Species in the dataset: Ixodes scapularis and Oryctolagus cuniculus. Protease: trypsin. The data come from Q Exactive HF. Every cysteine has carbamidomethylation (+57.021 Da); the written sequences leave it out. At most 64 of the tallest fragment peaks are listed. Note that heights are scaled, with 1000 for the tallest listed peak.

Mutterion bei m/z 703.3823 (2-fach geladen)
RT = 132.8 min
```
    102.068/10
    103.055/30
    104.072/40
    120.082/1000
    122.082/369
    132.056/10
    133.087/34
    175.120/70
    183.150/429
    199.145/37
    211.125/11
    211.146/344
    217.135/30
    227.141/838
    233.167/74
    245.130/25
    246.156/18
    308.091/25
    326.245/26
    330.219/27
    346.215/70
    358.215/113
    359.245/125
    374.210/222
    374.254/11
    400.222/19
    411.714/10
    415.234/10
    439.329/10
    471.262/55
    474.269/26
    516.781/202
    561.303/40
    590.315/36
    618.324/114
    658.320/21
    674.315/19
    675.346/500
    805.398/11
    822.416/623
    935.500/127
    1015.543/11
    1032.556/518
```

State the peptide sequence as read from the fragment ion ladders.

The neutral mass is 1404.750 Da for the 2+ precursor at m/z 703.3823.

Start at 19.018 (water plus a proton) and follow the y series from the C-terminus:
y1 175.120: +156.102 = R
y2 246.156: +71.036 = A
y3 359.245: +113.089 = L/I
y4 474.269: +115.024 = D
y5 561.303: +87.034 = S
y6 618.324: +57.021 = G
y7 675.346: +57.022 = G
y8 822.416: +147.070 = F
y9 935.500: +113.084 = L/I
y10 1032.556: +97.056 = P
From the last y ion up to MH+: 373.20 = a gap, not read here

The b ladder begins at 1.007 (a proton) and is read from the N-terminus:
b 227.141: +226.134 = a gap, not read here
b 374.210: +147.069 = F
b 471.262: +97.052 = P

Sequence with mass gaps: [226.134]FPLFGGSDLAR. Read L as L or I.

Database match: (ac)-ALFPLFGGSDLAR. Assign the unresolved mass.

226.134 Da is (ac)-AL, whose residues add up to 226.132.
Whole peptide: calculated 1404.740 Da, measured 1404.750.

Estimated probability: 99%
Marked peaks: 120.082 Imm-F, 175.120 y1, 183.150 int. PL-CO, 199.145 a2, 211.146 int. PL, 217.135 int. FP-CO, 227.141 b2, 245.130 int. FP, 246.156 y2, 346.215 a3, 358.215 int. LFP, 359.245 y3, 374.210 b3, 411.714 y8^2, 415.234 int. PLFG, 471.262 b4, 474.269 y4, 516.781 y10^2, 561.303 y5, 590.315 y11^2, 618.324 y6, 658.320 y7-NH3, 675.346 y7, 822.416 y8, 935.500 y9, 1032.556 y10